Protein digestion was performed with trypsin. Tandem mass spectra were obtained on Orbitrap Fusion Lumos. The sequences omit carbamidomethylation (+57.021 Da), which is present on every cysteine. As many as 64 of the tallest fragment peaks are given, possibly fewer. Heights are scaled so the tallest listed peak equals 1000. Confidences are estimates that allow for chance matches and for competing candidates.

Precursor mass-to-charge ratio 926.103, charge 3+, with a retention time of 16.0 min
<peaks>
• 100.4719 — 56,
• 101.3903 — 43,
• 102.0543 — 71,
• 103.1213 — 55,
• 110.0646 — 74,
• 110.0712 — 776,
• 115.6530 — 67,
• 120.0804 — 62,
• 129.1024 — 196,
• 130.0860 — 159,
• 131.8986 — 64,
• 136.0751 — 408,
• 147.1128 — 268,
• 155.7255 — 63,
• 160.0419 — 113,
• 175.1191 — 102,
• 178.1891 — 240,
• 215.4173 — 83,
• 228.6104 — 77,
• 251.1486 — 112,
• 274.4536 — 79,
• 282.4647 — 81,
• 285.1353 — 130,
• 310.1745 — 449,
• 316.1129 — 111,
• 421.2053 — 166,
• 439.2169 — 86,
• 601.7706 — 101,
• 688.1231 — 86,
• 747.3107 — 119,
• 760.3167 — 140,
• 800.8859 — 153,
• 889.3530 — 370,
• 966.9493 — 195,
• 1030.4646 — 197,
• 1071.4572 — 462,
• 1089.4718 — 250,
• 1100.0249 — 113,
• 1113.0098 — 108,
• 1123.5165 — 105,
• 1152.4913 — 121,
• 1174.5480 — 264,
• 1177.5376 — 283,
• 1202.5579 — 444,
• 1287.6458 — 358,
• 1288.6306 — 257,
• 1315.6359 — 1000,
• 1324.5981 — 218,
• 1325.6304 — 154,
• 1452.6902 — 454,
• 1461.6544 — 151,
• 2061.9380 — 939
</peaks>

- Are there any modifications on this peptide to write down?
  The answer is no.

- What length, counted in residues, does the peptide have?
  22 residues.

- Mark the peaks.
  y1 (147.11), y2 (310.17), y3 (439.22), y8 (1030.46), y9 (1177.54), y10 (1324.60), y11 (1461.65), b6 (760.32), b7 (889.35), b9 (1089.47), b10 (1202.56), b10^2 (601.77), b11 (1315.64), b12 (1452.69), b16^2 (966.95), b17 (2061.94), b18^2 (1113.01), y1-H2O (129.10), y1-NH3 (130.09), y3-H2O (421.21), b9-H2O (1071.46), a10 (1174.55), a11 (1287.65), int IH (251.15), int HF (285.14), int GEE (316.11), immonium E (102.05), immonium H (110.07), immonium F (120.08), immonium Y (136.08)

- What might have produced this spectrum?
    DRTEEEEISLIHFFGEEYLEYK: 99%

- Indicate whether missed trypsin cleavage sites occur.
  1, namely after R2.

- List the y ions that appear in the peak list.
  y1, y2, y3, y8, y9, y10 and y11.

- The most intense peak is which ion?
  m/z 1315.6359 is identified as b11, representing the first 11 residues (DRTEEEEISLI), charge 1+.